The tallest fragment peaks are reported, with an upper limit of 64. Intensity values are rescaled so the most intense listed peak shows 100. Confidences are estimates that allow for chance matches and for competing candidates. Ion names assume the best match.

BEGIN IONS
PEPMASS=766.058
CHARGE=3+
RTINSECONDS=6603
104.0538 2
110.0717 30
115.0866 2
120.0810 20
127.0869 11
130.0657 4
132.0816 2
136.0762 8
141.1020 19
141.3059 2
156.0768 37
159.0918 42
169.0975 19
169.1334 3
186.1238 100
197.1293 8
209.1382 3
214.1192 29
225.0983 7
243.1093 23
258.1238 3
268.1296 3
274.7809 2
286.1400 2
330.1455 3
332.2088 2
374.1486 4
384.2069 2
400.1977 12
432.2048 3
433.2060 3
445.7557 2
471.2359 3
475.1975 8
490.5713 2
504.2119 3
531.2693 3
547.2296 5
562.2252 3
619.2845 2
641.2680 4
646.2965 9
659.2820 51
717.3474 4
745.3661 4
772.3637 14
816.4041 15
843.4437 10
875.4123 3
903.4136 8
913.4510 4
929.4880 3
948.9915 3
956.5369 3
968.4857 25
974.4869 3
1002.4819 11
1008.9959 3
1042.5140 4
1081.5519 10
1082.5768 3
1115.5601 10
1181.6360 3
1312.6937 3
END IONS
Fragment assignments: 156.0768 [y1], 243.1093 [y2], 374.1486 [y3], 475.1975 [y4], 562.2252 [y5], 659.2820 [y6], 330.1455 [y6++], 772.3637 [y7], 968.4857 [y9], 948.9915 [y17++], 214.1192 [b2], 400.1977 [b3], 471.2359 [b4], 225.0983 [y2-H2O], 641.2680 [y6-H2O], 186.1238 [a2], 169.1334 [internal PV-CO], 197.1293 [internal PV], 258.1238 [internal WA], 286.1400 [internal AVD], 432.2048 [internal FFH], 433.2060 [internal AVDF], 504.2119 [internal PSTMS], 531.2693 [internal FFHV], 547.2296 [internal DFFH], 104.0538 [imm. M], 110.0717 [imm. H], 120.0810 [imm. F], 159.0918 [imm. W]
Best match: NVWAVDFFHVLPVLPSTMSH (confidence 99%)
PTMs: none | Calculated mass: 2295.1510 Da | Source protein: Reelin (RELN, P78509) | Protein positions: 551-570 | Protein's organism: Homo sapiens | Precursor neutral mass: 2295.152 Da | Residues whose order the peaks leave open: N1-V2, V5-L11, P12-V13

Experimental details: Species: Homo sapiens. Conditions of this sample: material: cerebrospinal fluid; method: label-free nanoLC-MS/MS, Q Exactive DDA Top12. MS2 fragmentation method: HCD.